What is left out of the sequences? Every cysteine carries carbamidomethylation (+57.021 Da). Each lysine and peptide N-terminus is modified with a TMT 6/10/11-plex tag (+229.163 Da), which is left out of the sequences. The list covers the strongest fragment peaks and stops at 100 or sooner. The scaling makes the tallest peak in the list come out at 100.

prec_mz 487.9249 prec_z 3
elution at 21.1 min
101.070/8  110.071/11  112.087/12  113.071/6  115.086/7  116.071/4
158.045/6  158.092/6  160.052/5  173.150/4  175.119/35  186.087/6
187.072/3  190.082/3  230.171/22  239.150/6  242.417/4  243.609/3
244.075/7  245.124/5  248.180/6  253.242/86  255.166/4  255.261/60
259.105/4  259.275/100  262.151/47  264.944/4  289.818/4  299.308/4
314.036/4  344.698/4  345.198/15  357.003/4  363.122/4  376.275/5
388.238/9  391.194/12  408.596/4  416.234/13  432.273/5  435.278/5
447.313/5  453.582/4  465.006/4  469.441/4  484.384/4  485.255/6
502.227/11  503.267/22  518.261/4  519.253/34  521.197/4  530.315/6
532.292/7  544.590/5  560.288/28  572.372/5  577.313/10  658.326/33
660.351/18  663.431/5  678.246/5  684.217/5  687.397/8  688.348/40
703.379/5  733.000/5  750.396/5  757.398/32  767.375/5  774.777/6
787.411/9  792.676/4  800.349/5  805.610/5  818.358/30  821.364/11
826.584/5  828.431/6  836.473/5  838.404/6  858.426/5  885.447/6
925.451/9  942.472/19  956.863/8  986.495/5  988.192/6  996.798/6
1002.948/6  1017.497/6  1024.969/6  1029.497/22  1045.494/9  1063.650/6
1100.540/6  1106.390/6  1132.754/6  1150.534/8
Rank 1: DASGQVRQESR, 0.99
Molecular formula: C55[13C]4H101N20[15N]O22
Monoisotopic mass: 1460.7535 Da
Error: -0.4 ppm
Share of listed intensity explained: 40%
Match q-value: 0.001
Measured neutral mass: 1460.753 Da
Order not fixed by the main ion series: none
Matched peaks:
* 175.119 = y1
* 262.151 = y2
* 391.194 = y3
* 519.253 = y4
* 345.198 = b1
* 416.234 = b2
* 503.267 = b3
* 560.288 = b4
* 688.348 = b5
* 787.411 = b6
* 158.092 = y1-NH3
* 245.124 = y2-NH3
* 502.227 = y4-NH3
* 658.326 = y5-NH3
* 757.398 = y6-NH3
* 885.447 = y7-NH3
* 942.472 = y8-NH3
* 1100.540 = y10-NH3
* 485.255 = b3-H2O
* 388.238 = a2
* 532.292 = a4
* 660.351 = a5
* 101.070 = Imm-Q
* 112.087 = Imm-R-NH3
* 230.171 = cleaved tag

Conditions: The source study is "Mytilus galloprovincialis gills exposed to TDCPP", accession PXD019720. Source species: Mytilus galloprovincialis. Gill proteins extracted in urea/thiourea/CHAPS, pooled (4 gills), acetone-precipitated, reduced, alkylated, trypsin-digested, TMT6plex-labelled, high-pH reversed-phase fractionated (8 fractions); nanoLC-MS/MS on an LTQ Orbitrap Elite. Digest: trypsin. Note that the instrument was LTQ Orbitrap Elite.